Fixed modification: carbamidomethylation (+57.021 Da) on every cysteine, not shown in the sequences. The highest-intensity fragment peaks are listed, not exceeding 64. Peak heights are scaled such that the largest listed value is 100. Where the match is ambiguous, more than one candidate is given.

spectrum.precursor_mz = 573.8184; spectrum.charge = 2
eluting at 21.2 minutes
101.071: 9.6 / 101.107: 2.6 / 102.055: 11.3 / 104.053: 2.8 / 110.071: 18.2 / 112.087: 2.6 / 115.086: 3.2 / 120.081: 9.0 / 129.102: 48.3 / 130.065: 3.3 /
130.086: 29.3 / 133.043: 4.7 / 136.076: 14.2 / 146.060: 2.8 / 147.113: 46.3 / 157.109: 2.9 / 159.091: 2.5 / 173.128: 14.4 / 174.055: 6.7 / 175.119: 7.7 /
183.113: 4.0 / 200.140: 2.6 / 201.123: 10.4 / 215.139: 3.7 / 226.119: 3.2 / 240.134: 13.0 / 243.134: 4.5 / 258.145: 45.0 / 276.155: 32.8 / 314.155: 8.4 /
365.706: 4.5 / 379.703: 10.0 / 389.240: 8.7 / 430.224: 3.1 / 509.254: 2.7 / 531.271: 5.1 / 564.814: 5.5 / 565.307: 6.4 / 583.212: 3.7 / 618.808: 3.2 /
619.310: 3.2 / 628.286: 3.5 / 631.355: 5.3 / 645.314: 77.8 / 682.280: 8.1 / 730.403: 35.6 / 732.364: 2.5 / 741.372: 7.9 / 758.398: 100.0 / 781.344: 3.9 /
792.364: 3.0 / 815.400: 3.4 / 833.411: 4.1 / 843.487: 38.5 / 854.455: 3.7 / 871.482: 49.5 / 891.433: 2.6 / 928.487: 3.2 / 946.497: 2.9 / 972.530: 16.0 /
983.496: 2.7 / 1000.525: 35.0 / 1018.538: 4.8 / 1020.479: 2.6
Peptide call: RCLTNLIEK
Assignment confidence: 99%
Modified residues: only the fixed ones; Elemental formula: C48H87N15O15S; Monoisotopic mass: 1145.6227 Da; Matched intensity: 77%; Cleavages seen: 6 of 8; Neutral mass: 1145.622 Da
Annotated peaks:
101.071: 9.6 (?) / 101.107: 2.6 (immonium K) / 102.055: 11.3 (immonium E) / 104.053: 2.8 (?) / 110.071: 18.2 (?) / 112.087: 2.6 (immonium R-NH3) / 115.086: 3.2 (?) / 120.081: 9.0 (?) / 129.102: 48.3 (y1-H2O) / 130.065: 3.3 (?) /
130.086: 29.3 (y1-NH3) / 133.043: 4.7 (immonium C(cam)) / 136.076: 14.2 (?) / 146.060: 2.8 (?) / 147.113: 46.3 (y1) / 157.109: 2.9 (?) / 159.091: 2.5 (?) / 173.128: 14.4 (?) / 174.055: 6.7 (?) / 175.119: 7.7 (?) /
183.113: 4.0 (?) / 200.140: 2.6 (?) / 201.123: 10.4 (?) / 215.139: 3.7 (internal LT) / 226.119: 3.2 (?) / 240.134: 13.0 (?) / 243.134: 4.5 (internal IE) / 258.145: 45.0 (y2-H2O) / 276.155: 32.8 (y2) / 314.155: 8.4 (b5-H2O²⁺) /
365.706: 4.5 (?) / 379.703: 10.0 (b6²⁺) / 389.240: 8.7 (y3) / 430.224: 3.1 (b3) / 509.254: 2.7 (?) / 531.271: 5.1 (b4) / 564.814: 5.5 (prec-H2O²⁺) / 565.307: 6.4 (prec-NH3²⁺) / 583.212: 3.7 (?) / 618.808: 3.2 (?) /
619.310: 3.2 (?) / 628.286: 3.5 (b5-NH3) / 631.355: 5.3 (?) / 645.314: 77.8 (b5) / 682.280: 8.1 (?) / 730.403: 35.6 (a6) / 732.364: 2.5 (?) / 741.372: 7.9 (b6-NH3) / 758.398: 100.0 (b6) / 781.344: 3.9 (?) /
792.364: 3.0 (?) / 815.400: 3.4 (?) / 833.411: 4.1 (?) / 843.487: 38.5 (a7) / 854.455: 3.7 (b7-NH3) / 871.482: 49.5 (b7) / 891.433: 2.6 (?) / 928.487: 3.2 (?) / 946.497: 2.9 (?) / 972.530: 16.0 (a8) /
983.496: 2.7 (b8-NH3) / 1000.525: 35.0 (b8) / 1018.538: 4.8 (?) / 1020.479: 2.6 (?)

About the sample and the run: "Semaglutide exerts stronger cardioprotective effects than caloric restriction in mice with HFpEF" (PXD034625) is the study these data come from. Biological source: Mus musculus. Digest: trypsin. Precursor fragmentation: HCD.